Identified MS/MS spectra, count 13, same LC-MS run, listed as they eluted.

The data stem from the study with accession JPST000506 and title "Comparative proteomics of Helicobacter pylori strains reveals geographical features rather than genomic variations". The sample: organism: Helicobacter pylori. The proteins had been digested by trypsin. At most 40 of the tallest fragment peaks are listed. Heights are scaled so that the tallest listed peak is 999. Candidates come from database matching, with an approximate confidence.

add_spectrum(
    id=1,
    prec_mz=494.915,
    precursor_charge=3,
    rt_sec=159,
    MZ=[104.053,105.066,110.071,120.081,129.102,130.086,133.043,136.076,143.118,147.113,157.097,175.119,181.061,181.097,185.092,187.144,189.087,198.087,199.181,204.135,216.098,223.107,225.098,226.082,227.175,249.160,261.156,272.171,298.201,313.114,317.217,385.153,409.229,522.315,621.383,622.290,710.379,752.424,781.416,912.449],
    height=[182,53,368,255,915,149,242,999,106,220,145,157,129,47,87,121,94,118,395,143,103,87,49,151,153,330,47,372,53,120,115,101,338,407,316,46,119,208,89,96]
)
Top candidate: QNSQLC(+57.02)MVLHPR - 0.99
Identified fragments: M immonium at 104.053, H immonium at 110.071, C(cam) immonium at 133.043, y1 at 175.119, b2-H2O at 225.098, b2-NH3 at 226.082, y2 at 272.171, b3-NH3 at 313.114, y3 at 409.229, y4 at 522.315, y5 at 621.383, y6 at 752.424, y7 at 912.449

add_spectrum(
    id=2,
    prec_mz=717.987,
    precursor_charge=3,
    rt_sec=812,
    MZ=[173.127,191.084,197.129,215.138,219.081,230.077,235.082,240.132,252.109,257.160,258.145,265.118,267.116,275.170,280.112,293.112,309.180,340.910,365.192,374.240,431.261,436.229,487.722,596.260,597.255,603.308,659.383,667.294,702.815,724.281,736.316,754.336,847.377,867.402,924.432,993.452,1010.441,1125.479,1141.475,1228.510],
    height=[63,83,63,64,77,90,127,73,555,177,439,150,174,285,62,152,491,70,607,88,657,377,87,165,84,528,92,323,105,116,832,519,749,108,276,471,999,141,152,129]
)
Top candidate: NHLAC(+57.02)ASLGSMYEDGDGVQK - 0.99
Identified fragments: int. SM-CO at 191.084, int. SM at 219.081, int. GDG at 230.077, b2-NH3 at 235.082, b2 at 252.109, y2-H2O at 257.160, y2-NH3 at 258.145, int. YE-CO at 265.118, y2 at 275.170, int. YE at 293.112, b3 at 365.192, y3 at 374.240, y4 at 431.261, b4 at 436.229, b5 at 596.260, y6 at 603.308, b6 at 667.294, b7-H2O at 736.316, b7 at 754.336, y8 at 847.377, b9 at 924.432, b10-H2O at 993.452, y9 at 1010.441, b11-NH3 at 1125.479, y10 at 1141.475, y11 at 1228.510

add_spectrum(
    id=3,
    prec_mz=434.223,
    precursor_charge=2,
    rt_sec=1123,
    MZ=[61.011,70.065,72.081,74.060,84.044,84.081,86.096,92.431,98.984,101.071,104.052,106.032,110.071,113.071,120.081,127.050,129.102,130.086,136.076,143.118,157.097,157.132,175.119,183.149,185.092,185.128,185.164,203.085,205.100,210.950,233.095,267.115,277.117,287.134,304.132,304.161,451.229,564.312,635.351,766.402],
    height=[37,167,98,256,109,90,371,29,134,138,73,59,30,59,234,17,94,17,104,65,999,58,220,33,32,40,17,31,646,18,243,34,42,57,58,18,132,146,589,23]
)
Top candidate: TMALFER - 0.99
Identified fragments: a1 at 74.060, E-H2O immonium at 84.044, L/I immonium at 86.096, M immonium at 104.052, F immonium at 120.081, int. AL-CO at 157.132, y1 at 175.119, int. AL at 185.128, int. MA at 203.085, a2 at 205.100, b2 at 233.095, int. FE at 277.117, y2-NH3 at 287.134, b3 at 304.132, y2 at 304.161, y3 at 451.229, y4 at 564.312, y5 at 635.351

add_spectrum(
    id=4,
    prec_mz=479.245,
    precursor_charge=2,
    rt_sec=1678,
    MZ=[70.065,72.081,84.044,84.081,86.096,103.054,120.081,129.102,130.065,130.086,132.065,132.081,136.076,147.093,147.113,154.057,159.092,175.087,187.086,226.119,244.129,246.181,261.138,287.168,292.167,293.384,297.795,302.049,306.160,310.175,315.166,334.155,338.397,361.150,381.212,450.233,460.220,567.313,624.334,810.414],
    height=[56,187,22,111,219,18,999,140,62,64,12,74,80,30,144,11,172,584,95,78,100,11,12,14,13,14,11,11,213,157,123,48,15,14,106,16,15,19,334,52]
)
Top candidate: FWGSVAYK - 0.99
Identified fragments: V immonium at 72.081, K-NH3 immonium at 84.081, F immonium at 120.081, y1-H2O at 129.102, y1-NH3 at 130.086, Y immonium at 136.076, y1 at 147.113, W immonium at 159.092, int. GSV-H2O at 226.119, int. GSV at 244.129, y2-H2O at 292.167, a2 at 306.160, y2 at 310.175, int. GSVA at 315.166, b2 at 334.155, y3 at 381.212, y5 at 567.313, y6 at 624.334, y7 at 810.414

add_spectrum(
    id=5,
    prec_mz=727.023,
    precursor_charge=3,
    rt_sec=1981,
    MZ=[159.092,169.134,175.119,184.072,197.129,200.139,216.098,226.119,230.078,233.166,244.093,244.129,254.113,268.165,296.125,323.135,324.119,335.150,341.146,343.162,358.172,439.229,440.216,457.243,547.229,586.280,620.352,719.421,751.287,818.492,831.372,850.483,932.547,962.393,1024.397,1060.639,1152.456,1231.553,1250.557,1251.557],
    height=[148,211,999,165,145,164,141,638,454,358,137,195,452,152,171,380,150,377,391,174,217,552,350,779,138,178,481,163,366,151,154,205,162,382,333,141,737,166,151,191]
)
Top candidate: NDKVENIVFDYNGRNPER - 0.90
Identified fragments: y1 at 175.119, b2 at 230.078, b3-NH3 at 341.146, int. VEN at 343.162, b3 at 358.172, b4-H2O at 439.229, b4-NH3 at 440.216, b4 at 457.243, b5 at 586.280, y10-NH3 at 1250.557, y10-NH3 iso1 at 1251.557

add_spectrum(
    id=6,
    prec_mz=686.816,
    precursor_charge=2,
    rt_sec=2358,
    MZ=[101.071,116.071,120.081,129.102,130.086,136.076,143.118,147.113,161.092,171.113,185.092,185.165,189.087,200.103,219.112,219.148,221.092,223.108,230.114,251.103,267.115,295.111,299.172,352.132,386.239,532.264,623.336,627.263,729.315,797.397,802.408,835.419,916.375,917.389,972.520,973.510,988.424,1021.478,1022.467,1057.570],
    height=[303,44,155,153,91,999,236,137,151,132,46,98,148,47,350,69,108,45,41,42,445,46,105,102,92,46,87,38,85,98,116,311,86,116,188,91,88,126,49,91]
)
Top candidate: TSYGEPDFSLEK - 0.90
Identified fragments: F immonium at 120.081, y1-H2O at 129.102, y1-NH3 at 130.086, Y immonium at 136.076, y1 at 147.113, a2 at 161.092, b2 at 189.087, y5 at 623.336, y7 at 835.419, y9 at 1021.478

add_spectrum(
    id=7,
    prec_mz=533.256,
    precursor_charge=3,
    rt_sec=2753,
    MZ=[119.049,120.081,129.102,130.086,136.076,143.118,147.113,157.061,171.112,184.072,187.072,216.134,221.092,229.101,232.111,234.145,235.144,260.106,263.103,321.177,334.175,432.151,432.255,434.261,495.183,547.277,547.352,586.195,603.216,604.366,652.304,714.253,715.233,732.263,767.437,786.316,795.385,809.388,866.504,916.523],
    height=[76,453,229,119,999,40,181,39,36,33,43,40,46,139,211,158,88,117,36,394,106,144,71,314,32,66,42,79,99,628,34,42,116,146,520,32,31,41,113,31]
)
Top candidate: C(+57.02)VGDNGEVYGIISSK - 0.99
Identified fragments: y1-H2O at 129.102, y1-NH3 at 130.086, Y immonium at 136.076, int. GI-CO at 143.118, y1 at 147.113, int. GI at 171.112, int. GE at 187.072, y2-H2O at 216.134, int. YG at 221.092, a2 at 232.111, y2 at 234.145, b2 at 260.106, y3 at 321.177, int. YGI at 334.175, b4 at 432.151, y4 at 434.261, y5 at 547.352, b6-NH3 at 586.195, b6 at 603.216, y6 at 604.366, b7-H2O at 714.253, b7-NH3 at 715.233, b7 at 732.263, y7 at 767.437, y8 at 866.504

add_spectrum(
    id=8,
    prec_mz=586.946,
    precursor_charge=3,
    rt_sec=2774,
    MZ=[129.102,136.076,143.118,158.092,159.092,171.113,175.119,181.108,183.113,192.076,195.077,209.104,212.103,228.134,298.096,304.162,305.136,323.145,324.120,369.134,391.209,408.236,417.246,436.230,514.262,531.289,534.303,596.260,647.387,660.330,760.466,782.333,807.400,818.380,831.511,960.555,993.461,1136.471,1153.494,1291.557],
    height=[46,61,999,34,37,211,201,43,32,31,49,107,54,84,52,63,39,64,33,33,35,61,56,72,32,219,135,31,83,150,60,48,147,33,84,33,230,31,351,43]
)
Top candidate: GILNAHC(+57.02)GEFENLER - 0.99
Identified fragments: a2 at 143.118, y1-NH3 at 158.092, b2 at 171.113, y1 at 175.119, int. AH-CO at 181.108, int. AH at 209.104, int. LN at 228.134, int. HC(+57.02) at 298.096, y2 at 304.162, int. NAH at 323.145, int. AHC(+57.02) at 369.134, y3 at 417.246, int. LNAH at 436.230, y4-NH3 at 514.262, y4 at 531.289, y5 at 660.330, y6 at 807.400, y8 at 993.461, y9-NH3 at 1136.471, y9 at 1153.494
Probably mixed in: NPEAILPVYR (2+), giving b2 at 212.103, y4 at 534.303, y5 at 647.387, y6 at 760.466, y7 at 831.511, y8 at 960.555

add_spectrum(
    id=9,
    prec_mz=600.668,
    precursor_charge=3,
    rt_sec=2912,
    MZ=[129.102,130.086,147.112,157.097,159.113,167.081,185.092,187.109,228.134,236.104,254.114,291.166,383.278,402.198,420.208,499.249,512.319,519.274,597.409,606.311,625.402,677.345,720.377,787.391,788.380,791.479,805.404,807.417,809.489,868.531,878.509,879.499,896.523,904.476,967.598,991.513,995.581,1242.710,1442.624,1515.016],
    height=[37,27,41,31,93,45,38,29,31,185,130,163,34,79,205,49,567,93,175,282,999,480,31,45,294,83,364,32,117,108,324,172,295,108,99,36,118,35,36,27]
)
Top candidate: RIIEIPSSVQASVEGSK - 0.99
Identified fragments: y1-H2O at 129.102, y1-NH3 at 130.086, y1 at 147.112, int. PS-CO at 157.097, int. SV-CO at 159.113, int. PS-H2O at 167.081, int. PS at 185.092, int. SV at 187.109, int. VQ at 228.134, y3 at 291.166, b3 at 383.278, y4-H2O at 402.198, y4 at 420.208, int. PSSVQ at 499.249, b4 at 512.319, y5 at 519.274, a5 at 597.409, y6 at 606.311, b5 at 625.402, y7 at 677.345, y8-H2O at 787.391, y8-NH3 at 788.380, b7-H2O at 791.479, y8 at 805.404, b7 at 809.489, a8 at 868.531, b8-H2O at 878.509, b8-NH3 at 879.499, b8 at 896.523, y9 at 904.476, a9 at 967.598, y10 at 991.513, b9 at 995.581

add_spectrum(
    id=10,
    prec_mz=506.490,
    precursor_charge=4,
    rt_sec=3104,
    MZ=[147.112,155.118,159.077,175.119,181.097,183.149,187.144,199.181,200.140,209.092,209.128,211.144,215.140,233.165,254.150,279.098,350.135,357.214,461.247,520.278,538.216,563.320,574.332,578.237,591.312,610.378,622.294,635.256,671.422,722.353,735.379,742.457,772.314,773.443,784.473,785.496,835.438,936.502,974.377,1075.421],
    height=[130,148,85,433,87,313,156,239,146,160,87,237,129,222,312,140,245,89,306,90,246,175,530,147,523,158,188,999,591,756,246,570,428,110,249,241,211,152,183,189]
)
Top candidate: KLDYAMLLTSDHGNC(+57.02)ER - 0.99
Identified fragments: y1 at 175.119, int. LT-CO at 187.144, int. LT at 215.140, int. DY at 279.098, int. DYA at 350.135, b3 at 357.214, b4 at 520.278, y9²⁺ at 538.216, a5 at 563.320, y4 at 578.237, b5 at 591.312, y5 at 635.256, b6 at 722.353, y6 at 772.314, b7 at 835.438, y8 at 974.377, y9 at 1075.421

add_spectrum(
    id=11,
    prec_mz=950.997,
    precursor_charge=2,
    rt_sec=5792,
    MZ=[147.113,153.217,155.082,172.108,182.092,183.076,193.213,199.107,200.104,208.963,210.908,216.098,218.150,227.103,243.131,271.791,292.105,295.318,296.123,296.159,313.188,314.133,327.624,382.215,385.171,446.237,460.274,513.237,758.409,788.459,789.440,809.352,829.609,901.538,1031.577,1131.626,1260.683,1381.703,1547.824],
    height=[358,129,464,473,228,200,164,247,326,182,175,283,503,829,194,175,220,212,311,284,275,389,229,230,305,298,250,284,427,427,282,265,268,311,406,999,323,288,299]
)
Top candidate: LGSPESAQTELSAGIELAK - 0.90
Identified fragments: y1 at 147.113, int. SAG at 216.098, y2 at 218.150, int. SPE-H2O at 296.123, int. SPE at 314.133, int. PESA at 385.171, y4 at 460.274, y8 at 788.459, y9 at 901.538, y11 at 1131.626

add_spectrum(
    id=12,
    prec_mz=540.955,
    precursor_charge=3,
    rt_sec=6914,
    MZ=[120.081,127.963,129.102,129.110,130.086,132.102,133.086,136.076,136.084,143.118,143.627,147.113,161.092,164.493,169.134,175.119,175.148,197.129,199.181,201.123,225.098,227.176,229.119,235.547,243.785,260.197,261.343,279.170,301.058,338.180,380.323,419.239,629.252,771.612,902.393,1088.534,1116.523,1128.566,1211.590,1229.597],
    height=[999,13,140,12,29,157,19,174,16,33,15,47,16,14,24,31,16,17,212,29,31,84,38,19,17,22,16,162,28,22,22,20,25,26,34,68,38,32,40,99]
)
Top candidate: LISTSPEREDTIFL - 0.90
Identified fragments: F immonium at 120.081, y1 at 132.102, a2 at 199.181, int. IS at 201.123, b2 at 227.176, y2 at 279.170, b11-H2O at 1211.590, b11 at 1229.597

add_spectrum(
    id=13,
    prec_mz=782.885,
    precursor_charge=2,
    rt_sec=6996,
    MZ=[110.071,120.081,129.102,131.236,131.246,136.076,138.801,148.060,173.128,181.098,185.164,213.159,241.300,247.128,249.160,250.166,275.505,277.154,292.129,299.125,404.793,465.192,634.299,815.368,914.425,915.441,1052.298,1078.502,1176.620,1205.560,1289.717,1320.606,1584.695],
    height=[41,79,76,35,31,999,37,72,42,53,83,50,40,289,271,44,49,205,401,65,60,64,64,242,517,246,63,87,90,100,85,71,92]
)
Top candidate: EHANLSYVYQIVE - 0.90
Identified fragments: H immonium at 110.071, Y immonium at 136.076, y1 at 148.060, int. IV-CO at 185.164, int. IV at 213.159, y2 at 247.128, int. YQ at 292.129, b6-H2O at 634.299, b7 at 815.368, b10 at 1205.560